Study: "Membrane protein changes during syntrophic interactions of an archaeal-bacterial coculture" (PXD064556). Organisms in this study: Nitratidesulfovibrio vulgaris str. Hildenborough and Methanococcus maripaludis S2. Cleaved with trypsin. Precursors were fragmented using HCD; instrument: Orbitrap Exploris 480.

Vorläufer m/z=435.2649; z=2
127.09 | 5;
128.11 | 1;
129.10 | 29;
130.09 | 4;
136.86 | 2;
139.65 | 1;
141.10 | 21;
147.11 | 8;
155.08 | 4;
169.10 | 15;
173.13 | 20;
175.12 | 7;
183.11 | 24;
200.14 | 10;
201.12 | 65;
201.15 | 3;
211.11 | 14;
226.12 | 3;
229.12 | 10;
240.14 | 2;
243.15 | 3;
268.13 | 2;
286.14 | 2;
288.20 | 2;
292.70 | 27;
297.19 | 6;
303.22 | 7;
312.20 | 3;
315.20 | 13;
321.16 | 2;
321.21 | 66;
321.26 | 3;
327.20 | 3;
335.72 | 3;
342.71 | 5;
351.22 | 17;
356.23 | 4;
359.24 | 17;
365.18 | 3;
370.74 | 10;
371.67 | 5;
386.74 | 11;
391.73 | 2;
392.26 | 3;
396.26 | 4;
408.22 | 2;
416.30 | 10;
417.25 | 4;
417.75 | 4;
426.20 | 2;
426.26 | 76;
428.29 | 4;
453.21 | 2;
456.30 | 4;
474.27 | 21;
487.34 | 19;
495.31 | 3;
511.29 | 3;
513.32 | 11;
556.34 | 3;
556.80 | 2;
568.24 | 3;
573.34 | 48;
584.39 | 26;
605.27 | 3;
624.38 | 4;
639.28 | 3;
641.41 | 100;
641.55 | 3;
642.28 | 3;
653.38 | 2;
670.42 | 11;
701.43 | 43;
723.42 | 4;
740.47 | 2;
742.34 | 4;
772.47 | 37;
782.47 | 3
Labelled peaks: 147.11 y1 +K, 303.22 y2 +R, 416.30 y3 +I, 487.34 y4 +A, 584.39 y5 +P, 292.70 y5++, 641.41 y6 +G, 321.21 y6++, 740.47 y7 +V, 370.74 y7++, 229.12 b2 +EV, 286.14 b3 +G, 723.42 b7, 129.10 y1-H2O, 130.09 y1-NH3, 624.38 y6-NH3, 211.11 b2-H2O, 268.13 b3-H2O, 365.18 b4-H2O, 201.12 a2, 426.26 prec-H2O++, 127.09 int. GP-CO, 141.10 int. PA-CO, 155.08 int. GP, 169.10 int. PA, 226.12 int. GPA
Top candidate: EVGPAIRK
Conf.: 99%
Theoretical neutral mass: 868.5131 Da
Mass error: +2.5 ppm
Intensity explained: 57%
Protein's organism: Methanococcus maripaludis
Observed mass: 868.515 Da
Residues whose order the peaks leave open: none